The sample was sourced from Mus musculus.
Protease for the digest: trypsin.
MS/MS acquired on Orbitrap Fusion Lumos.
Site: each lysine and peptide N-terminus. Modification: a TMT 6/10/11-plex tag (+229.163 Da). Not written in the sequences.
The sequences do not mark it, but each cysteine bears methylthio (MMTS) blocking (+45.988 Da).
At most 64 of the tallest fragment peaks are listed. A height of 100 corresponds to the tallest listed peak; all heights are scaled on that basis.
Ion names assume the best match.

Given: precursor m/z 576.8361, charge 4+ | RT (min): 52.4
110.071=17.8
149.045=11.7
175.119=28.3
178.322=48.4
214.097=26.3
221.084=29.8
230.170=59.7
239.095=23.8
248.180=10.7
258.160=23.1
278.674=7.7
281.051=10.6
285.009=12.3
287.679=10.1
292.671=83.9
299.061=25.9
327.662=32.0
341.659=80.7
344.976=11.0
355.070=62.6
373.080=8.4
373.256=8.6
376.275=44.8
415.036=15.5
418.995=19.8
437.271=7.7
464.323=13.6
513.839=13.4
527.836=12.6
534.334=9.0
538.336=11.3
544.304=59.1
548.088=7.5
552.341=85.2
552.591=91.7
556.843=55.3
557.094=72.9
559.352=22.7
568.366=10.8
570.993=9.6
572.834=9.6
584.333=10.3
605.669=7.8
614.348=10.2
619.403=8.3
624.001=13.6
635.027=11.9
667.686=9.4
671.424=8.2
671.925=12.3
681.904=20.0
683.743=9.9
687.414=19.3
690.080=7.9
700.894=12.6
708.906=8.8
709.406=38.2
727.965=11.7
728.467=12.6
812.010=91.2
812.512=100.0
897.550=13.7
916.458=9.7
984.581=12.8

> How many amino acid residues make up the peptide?
A total of 16 residues.

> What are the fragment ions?
y1 = 175.119; cleaved tag = 230.170; b2²⁺ = 258.160; b3-H3PO4²⁺ = 292.671; b3²⁺ = 341.659; y3 = 373.256; precursor-H3PO4⁴⁺ = 552.341; precursor-H3PO4⁴⁺ iso1 = 552.591; y5 = 559.352; b3-H3PO4 = 584.333; y10²⁺ = 671.424; y10²⁺ iso1 = 671.925; y6 = 687.414; y11²⁺ = 727.965; y11²⁺ iso1 = 728.467; y13²⁺ = 812.010; y13²⁺ iso1 = 812.512; y8 = 897.550; y9 = 984.581

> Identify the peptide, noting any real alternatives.
ERS[Phospho]PALKSPLQSVVVR
Assignment confidence: very high
Other contenders: n/a

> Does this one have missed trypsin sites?
Total missed: 2 (after R2 and K7).